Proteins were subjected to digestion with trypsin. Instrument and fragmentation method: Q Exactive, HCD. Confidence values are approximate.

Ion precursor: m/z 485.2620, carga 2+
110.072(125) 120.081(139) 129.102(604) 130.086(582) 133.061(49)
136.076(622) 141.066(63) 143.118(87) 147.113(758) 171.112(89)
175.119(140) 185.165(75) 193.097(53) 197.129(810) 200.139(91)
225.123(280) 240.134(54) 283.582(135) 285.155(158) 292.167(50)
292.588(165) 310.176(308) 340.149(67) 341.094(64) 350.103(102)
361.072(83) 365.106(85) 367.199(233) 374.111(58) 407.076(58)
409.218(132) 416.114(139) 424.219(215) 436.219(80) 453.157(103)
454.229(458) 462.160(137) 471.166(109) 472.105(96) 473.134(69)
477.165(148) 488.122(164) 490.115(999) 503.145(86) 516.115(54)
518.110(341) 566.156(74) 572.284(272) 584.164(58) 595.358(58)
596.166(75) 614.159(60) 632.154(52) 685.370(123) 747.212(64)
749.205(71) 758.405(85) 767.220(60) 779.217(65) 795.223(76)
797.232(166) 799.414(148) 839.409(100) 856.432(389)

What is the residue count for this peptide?
Length: 8 residues.

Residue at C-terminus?
Arginine, written R.

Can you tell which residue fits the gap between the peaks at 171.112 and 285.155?
The observed gap, 114.043, agrees with the residue mass of asparagine (N), 114.043.

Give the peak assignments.
175.119 y1 +R | 409.218 y3 +YA | 572.284 y4 +Y | 685.370 y5 +L | 799.414 y6 +N | 856.432 y7 +G | 171.112 b2 +IG | 285.155 b3 +N | 839.409 y7-NH3 | 143.118 a2 | 136.076 Imm-Y

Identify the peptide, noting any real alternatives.
IGNLYYAR (confidence 0.99)